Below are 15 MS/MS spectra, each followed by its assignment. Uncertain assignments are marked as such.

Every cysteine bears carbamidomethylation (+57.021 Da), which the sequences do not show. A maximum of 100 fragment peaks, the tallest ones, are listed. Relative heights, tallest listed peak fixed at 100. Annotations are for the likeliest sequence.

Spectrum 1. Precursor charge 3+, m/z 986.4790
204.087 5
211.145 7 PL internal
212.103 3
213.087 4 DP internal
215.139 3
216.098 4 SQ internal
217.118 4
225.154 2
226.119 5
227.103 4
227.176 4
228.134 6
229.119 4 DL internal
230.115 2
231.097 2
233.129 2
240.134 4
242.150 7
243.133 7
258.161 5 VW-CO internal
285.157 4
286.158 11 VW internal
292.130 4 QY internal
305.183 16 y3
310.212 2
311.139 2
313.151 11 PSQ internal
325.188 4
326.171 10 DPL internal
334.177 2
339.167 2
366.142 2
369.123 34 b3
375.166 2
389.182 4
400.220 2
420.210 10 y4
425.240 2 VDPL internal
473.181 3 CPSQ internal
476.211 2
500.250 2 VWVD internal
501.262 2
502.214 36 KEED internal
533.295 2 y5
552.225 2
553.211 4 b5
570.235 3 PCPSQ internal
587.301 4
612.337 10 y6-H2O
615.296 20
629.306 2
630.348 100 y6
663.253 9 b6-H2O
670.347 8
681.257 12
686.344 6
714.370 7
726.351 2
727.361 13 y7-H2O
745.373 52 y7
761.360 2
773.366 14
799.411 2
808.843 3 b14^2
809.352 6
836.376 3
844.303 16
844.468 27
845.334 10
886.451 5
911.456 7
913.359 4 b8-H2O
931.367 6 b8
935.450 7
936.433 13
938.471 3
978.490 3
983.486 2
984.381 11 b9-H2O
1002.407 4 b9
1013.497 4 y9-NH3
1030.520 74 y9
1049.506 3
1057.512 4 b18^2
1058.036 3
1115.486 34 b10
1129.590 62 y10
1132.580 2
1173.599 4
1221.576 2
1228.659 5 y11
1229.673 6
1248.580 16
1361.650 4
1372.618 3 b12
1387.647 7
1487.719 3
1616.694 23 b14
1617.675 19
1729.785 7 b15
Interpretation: (pyro)-QPCPSQYSAIKEEDLVVWVDPLDGTK (secure)
Bonds covered: 16 of 25

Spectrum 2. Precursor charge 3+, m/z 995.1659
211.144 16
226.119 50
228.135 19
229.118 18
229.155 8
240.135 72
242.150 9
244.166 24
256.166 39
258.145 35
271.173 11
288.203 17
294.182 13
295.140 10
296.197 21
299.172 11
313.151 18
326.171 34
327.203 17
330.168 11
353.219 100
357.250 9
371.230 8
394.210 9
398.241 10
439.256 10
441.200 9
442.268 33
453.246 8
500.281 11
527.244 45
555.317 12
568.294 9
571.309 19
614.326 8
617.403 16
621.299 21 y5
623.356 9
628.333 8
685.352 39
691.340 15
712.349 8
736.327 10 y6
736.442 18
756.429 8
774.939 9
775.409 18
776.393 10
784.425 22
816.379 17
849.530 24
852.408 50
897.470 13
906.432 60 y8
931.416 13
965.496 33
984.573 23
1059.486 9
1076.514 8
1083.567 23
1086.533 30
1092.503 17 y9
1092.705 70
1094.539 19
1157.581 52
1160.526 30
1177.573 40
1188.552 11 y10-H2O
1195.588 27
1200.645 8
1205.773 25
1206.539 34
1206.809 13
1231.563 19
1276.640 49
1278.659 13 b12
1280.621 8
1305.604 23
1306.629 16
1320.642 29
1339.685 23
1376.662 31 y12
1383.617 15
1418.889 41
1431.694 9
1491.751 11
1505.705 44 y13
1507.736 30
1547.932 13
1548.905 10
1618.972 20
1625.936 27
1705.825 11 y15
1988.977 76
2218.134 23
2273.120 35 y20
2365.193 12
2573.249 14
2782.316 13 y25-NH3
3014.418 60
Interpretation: ALPQSVDPLDIETVEAVNWGLDSYSHK (probable)
Bonds covered: 8 of 26

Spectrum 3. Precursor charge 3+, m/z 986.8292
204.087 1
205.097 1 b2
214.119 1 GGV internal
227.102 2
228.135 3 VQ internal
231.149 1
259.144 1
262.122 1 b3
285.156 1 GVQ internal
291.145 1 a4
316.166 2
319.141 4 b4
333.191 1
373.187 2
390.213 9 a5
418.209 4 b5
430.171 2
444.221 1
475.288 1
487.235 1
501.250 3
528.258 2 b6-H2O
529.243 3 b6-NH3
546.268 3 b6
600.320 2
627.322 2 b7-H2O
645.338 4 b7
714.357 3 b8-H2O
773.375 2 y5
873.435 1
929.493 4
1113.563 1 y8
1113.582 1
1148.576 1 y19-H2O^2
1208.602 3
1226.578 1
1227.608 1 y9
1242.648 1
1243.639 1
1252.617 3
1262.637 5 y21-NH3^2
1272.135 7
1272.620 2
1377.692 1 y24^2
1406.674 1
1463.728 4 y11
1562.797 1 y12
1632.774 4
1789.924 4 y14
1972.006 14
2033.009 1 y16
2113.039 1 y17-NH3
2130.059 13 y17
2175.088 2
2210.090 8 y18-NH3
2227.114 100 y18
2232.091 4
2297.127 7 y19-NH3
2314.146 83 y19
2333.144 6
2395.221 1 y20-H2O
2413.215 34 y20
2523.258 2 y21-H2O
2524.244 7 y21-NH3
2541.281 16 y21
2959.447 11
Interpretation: GFGGVQVSPPNENIVVHNPSRPWWER (secure)
Bonds covered: 15 of 25

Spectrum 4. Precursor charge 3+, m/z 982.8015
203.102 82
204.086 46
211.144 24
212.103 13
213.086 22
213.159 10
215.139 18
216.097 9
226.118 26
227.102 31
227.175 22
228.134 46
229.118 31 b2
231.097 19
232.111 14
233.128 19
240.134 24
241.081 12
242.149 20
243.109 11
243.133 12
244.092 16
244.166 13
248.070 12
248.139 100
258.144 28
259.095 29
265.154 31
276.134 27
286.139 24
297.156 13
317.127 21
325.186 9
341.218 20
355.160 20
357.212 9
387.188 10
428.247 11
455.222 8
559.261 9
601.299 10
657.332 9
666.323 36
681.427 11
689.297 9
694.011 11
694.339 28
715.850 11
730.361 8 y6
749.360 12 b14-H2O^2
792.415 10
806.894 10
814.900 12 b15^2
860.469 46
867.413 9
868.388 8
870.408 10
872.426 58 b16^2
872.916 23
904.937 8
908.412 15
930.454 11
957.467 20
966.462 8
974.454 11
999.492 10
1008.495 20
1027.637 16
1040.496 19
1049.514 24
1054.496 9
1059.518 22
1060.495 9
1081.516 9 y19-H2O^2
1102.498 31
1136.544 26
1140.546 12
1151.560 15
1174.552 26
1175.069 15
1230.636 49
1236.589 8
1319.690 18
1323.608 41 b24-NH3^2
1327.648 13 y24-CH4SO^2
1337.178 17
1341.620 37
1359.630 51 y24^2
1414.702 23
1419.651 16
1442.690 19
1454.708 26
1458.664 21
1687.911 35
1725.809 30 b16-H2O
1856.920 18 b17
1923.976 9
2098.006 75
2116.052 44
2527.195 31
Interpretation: VEPQLAEDQPVHGDLDLVM(ox)NLM(ox)DAHK (uncertain)

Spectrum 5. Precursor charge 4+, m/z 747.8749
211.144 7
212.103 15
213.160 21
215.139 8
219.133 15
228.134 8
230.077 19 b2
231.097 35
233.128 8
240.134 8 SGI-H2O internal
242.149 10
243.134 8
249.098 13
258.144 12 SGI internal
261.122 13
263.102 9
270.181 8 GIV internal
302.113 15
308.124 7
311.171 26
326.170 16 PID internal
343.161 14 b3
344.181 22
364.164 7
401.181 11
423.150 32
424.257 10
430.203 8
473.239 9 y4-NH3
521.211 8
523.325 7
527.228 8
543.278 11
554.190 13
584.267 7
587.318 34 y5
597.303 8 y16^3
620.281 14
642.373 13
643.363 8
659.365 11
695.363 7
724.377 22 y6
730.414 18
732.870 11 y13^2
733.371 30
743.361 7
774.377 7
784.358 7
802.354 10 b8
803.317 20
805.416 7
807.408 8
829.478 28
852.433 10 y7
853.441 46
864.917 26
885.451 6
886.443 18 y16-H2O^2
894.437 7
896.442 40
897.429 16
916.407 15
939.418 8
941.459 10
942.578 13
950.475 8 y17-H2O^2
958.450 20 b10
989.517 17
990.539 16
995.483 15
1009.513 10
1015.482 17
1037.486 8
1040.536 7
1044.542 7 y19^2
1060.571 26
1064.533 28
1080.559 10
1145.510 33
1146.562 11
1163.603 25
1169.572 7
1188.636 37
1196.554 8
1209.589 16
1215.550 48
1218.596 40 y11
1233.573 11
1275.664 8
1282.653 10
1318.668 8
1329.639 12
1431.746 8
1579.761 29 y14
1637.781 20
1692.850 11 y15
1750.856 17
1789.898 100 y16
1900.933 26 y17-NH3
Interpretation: NDISDSGIVGLQPIDFVASAHQHPVSER (probable)
Bonds covered: 13 of 27

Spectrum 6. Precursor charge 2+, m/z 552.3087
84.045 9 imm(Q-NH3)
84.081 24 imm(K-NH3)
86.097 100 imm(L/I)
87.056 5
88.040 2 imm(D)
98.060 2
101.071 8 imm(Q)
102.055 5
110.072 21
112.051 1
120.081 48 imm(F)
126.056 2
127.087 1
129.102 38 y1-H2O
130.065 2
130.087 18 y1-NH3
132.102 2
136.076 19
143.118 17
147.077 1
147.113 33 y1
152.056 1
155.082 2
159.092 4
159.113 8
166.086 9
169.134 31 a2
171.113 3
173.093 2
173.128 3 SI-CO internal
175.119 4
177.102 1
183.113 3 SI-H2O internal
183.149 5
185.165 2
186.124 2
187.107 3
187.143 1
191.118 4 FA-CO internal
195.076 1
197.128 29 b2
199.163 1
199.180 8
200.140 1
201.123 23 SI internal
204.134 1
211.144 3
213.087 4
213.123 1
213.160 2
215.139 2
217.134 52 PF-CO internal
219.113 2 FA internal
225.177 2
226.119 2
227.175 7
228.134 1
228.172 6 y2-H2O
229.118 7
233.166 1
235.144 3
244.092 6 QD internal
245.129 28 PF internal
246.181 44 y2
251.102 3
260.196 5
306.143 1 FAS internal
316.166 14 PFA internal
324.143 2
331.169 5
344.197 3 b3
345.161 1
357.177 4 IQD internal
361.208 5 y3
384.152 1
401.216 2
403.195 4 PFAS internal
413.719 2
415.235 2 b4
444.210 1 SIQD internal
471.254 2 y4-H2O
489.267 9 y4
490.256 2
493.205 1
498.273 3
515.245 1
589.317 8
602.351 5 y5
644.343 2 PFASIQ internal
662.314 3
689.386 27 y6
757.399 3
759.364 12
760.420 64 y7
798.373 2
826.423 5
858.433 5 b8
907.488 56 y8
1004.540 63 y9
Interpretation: VPFASIQDVK (secure)
Bonds covered: 9 of 9

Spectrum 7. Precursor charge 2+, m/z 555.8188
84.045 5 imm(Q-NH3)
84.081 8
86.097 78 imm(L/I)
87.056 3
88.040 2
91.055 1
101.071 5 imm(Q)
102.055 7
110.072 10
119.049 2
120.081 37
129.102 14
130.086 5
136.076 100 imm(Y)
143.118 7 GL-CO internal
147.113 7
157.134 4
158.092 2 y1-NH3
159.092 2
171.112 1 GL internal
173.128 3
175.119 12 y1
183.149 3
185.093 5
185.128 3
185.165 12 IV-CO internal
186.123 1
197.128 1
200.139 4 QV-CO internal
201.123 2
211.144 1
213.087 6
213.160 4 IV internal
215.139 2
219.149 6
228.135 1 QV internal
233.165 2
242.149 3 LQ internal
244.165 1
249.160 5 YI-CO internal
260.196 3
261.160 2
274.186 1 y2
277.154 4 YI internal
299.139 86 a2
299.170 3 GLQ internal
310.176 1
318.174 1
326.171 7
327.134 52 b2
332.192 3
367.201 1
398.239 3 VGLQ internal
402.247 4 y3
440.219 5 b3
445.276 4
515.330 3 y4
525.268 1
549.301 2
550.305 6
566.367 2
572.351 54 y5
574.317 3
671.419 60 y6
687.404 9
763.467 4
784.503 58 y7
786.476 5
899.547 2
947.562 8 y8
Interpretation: YYIVGLQVR (secure)
Bonds covered: 8 of 8

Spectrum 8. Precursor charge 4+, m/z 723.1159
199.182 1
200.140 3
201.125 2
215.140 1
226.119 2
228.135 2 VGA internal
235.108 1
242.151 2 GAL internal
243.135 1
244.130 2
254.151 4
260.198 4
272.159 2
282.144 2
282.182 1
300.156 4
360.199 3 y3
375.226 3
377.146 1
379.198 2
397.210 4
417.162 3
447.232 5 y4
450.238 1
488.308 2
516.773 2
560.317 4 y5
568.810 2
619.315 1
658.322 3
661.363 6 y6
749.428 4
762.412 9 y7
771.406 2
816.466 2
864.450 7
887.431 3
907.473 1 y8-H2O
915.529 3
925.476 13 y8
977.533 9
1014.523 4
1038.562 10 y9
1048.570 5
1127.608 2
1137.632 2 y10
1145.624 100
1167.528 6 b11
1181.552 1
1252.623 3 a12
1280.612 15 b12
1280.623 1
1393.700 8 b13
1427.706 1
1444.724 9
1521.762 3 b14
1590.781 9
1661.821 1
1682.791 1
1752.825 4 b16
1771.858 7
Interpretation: HDDKLSEDVGALIQCAVLYTTISGQR (probable)
Bonds covered: 12 of 25

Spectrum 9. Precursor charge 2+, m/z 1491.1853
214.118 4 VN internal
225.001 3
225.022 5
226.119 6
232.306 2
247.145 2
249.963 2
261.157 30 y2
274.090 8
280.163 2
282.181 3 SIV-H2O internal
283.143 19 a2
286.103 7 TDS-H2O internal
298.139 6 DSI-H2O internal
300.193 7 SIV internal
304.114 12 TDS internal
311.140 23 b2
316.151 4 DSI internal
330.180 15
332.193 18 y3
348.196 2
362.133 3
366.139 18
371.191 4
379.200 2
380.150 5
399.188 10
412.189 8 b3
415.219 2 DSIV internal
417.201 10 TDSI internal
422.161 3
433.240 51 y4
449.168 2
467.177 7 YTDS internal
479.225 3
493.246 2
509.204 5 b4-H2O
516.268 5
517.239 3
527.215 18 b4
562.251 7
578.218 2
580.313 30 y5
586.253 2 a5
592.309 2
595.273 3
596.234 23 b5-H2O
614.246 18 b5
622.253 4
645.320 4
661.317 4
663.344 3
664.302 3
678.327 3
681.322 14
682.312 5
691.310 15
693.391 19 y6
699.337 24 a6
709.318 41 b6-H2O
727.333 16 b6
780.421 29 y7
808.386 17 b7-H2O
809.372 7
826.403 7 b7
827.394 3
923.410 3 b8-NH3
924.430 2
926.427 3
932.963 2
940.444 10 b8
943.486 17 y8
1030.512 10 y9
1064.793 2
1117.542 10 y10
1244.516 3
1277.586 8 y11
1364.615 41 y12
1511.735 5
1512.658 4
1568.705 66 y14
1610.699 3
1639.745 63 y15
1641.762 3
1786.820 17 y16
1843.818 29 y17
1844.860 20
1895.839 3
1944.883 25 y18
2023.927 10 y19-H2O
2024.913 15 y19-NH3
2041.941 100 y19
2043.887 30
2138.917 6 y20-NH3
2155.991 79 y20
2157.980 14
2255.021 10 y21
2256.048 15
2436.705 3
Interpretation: FYTDSIVNPTGFAGFSCSSYSLFTANK (secure)
Bonds covered: 23 of 26

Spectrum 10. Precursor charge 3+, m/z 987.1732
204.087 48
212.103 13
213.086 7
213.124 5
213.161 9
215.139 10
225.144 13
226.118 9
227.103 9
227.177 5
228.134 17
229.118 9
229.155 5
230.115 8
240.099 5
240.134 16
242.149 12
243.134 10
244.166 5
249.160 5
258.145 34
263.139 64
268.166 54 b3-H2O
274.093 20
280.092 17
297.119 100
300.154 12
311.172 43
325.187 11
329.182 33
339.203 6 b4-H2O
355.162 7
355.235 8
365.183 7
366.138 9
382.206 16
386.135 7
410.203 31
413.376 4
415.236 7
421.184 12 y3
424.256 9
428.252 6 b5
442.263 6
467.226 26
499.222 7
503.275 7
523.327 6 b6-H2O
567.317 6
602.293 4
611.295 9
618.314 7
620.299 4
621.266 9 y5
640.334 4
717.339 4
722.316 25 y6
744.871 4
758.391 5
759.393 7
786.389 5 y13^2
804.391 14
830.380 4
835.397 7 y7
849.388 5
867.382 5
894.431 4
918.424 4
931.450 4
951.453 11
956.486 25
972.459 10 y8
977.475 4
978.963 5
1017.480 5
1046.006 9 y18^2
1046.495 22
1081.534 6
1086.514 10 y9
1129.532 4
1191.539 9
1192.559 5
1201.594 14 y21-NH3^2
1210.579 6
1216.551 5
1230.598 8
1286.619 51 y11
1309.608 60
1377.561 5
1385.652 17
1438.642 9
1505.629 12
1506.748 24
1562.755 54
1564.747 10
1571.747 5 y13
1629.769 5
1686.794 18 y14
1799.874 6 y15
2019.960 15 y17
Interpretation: VSVAALNTLAGYIDWVSLNHITAENCK (secure)
Bonds covered: 13 of 26

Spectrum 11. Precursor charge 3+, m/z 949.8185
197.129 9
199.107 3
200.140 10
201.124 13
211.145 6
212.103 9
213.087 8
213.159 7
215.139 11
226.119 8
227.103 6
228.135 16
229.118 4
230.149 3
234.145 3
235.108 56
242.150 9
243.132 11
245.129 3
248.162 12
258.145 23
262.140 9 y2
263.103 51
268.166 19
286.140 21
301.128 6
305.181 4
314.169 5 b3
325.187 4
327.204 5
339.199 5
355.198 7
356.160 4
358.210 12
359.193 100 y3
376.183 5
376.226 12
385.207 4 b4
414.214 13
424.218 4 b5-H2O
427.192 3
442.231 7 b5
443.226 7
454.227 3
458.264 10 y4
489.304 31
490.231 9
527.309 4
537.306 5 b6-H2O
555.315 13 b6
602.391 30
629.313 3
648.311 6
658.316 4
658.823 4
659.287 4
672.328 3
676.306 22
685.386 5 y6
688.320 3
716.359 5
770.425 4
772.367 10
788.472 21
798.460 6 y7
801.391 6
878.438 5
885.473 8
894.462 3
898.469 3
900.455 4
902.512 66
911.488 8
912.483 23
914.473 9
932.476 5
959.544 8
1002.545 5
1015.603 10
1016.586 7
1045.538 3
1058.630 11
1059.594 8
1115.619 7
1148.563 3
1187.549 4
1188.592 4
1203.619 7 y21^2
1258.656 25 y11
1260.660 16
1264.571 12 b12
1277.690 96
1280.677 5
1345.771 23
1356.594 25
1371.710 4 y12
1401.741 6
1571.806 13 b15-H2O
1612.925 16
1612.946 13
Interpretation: LAEAGIQSESYDIVISNCVINLVPDK (probable)
Bonds covered: 12 of 25

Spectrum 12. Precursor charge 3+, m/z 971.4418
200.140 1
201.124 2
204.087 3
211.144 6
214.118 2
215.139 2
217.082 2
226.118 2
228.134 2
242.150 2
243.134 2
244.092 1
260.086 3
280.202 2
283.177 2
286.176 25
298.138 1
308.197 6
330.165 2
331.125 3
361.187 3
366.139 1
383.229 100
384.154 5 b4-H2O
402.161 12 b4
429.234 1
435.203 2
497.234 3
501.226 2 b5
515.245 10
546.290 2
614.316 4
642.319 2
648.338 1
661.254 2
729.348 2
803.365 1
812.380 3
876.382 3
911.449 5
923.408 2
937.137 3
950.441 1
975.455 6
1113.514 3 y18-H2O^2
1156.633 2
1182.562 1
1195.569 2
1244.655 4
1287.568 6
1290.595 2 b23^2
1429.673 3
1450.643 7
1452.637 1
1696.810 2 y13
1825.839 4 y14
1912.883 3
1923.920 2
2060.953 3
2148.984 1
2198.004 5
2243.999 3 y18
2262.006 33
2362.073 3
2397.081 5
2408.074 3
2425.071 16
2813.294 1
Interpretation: QSADVPAGTMEECMQKFIEIDQAWK (favoured)

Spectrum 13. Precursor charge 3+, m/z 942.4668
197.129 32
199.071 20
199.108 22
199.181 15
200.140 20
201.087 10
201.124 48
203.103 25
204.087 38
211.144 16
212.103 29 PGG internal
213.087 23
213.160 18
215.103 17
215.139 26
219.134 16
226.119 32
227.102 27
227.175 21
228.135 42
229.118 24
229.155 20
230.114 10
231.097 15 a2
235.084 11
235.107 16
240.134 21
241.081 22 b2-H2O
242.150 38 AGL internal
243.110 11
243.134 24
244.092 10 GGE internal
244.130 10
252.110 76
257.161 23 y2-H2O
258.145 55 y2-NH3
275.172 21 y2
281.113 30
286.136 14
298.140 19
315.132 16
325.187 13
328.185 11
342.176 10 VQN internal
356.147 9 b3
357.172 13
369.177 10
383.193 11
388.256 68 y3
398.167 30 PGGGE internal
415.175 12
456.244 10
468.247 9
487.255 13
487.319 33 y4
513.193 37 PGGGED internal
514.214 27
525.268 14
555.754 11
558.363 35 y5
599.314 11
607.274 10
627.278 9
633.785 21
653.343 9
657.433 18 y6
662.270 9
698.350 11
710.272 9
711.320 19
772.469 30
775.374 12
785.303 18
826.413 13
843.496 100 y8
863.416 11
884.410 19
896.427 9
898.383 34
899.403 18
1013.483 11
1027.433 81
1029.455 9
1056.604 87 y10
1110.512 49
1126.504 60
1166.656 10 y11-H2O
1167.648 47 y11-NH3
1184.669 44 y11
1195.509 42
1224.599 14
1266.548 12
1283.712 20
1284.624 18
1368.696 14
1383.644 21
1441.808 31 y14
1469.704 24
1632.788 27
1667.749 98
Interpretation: (ac)-SEPGGGEDGSAGLEVSAVQNVADVAVLQK (probable)
Bonds covered: 10 of 28

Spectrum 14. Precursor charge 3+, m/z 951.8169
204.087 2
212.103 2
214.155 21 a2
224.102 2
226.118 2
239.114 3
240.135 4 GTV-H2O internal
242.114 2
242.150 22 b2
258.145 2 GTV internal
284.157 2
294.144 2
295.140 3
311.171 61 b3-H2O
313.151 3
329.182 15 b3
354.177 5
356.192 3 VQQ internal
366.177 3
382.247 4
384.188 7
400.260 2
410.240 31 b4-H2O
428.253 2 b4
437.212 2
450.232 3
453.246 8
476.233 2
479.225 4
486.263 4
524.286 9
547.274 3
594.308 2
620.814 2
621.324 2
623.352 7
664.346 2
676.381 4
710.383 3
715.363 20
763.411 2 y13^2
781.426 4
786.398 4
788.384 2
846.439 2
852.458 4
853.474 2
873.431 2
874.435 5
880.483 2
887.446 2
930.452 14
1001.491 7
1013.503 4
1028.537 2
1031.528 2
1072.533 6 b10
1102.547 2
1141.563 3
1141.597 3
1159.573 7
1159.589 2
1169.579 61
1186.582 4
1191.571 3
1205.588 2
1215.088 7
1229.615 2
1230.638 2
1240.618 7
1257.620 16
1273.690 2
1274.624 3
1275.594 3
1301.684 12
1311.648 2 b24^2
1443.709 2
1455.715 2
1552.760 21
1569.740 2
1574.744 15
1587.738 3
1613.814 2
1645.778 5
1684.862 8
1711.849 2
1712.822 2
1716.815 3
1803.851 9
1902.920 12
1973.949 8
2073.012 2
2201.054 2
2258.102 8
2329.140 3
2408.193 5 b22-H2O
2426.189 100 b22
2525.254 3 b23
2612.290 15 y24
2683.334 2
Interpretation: LQSVMGTVQQGAQNWQQRSLQGVPGR (outside chance)

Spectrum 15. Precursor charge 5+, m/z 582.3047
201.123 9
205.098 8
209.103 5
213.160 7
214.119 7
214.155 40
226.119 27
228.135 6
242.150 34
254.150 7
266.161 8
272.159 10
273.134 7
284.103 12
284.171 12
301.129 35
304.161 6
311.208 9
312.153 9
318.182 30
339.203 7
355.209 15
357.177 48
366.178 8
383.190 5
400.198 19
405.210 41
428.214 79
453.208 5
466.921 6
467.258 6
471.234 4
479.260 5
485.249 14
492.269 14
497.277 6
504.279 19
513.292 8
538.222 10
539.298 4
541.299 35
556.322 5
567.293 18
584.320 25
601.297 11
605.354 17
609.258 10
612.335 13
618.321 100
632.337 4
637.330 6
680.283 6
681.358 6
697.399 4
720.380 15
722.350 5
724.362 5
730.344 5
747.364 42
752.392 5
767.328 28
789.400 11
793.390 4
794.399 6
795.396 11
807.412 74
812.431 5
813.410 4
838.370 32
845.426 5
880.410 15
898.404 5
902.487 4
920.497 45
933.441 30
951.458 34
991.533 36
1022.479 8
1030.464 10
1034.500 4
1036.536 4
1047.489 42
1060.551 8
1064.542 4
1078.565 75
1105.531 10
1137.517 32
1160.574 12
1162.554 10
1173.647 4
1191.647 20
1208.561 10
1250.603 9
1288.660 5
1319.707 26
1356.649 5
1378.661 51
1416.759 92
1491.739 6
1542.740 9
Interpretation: unknown

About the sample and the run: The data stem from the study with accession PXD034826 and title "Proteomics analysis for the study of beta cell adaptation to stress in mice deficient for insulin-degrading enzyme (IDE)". Species sampled: Mus musculus. Islets (~100 per mouse) lysed in RIPA, ethanol-precipitated, reduced/alkylated (TCEP/CAA), trypsin digested; nanoLC on 50 cm C18 column, 180 min gradient, Q Exactive Plus, top-10 data-dependent HCD, triplicate injections. Proteolysis: trypsin. Multiply charged fragments may be listed at their singly charged m/z, since the data were charge-deconvoluted.